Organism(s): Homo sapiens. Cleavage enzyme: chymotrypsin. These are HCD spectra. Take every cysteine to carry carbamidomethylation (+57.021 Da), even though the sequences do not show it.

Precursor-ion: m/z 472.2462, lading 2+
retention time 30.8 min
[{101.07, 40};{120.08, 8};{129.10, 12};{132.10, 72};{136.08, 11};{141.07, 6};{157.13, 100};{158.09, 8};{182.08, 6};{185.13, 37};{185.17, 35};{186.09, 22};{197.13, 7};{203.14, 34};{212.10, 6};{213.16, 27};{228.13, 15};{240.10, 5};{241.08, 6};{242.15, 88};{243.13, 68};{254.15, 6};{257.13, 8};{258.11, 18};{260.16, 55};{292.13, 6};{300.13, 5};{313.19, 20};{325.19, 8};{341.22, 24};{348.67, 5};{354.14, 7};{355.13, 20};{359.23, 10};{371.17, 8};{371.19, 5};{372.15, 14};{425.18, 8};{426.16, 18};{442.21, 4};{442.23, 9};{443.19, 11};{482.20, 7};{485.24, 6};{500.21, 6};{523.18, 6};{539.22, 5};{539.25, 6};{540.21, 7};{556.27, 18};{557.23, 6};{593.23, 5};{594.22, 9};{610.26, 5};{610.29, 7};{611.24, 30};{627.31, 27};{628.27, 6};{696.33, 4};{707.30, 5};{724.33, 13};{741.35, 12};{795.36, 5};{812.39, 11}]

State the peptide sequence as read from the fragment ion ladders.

The 2+ precursor at m/z 472.2462 corresponds to a neutral mass of 942.478 Da.

b series, N-terminal end first, starting from the mass of a proton (1.007):
b2 185.13: +184.12 = possibly A + L/I
b3 313.19: +128.06 = Q
b4 442.23: +129.04 = E
b5 556.27: +114.04 = N
b6 627.31: +71.04 = A
b7 741.35: +114.04 = N
b8 812.39: +71.04 = A
The gap from the last b ion to the whole peptide (MH+, less water) is 113.08, which corresponds to L/I

So far the sequence reads <184.12>QENANAL, with masses in place of the unread parts. L stands for leucine or isoleucine, which have the same mass.

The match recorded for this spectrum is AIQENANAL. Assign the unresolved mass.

184.12: AI, 184.121 by calculation
The whole peptide comes to 942.477 Da, against 942.478 measured.

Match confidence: 99%
Fragment assignments: 101.07 immonium Q, 132.10 y1, 157.13 a2, 185.13 b2, 203.14 y2, 257.13 int. ANA, 300.13 int. NAN, 313.19 b3, 354.14 int. QEN-18, 371.17 int. NANA, 371.19 y4-17, 372.15 int. QEN, 442.23 b4, 443.19 int. QENA, 485.24 y5-17, 539.25 b5-17, 556.27 b5, 610.29 b6-17, 627.31 b6, 724.33 b7-17, 741.35 b7, 795.36 b8-17, 812.39 b8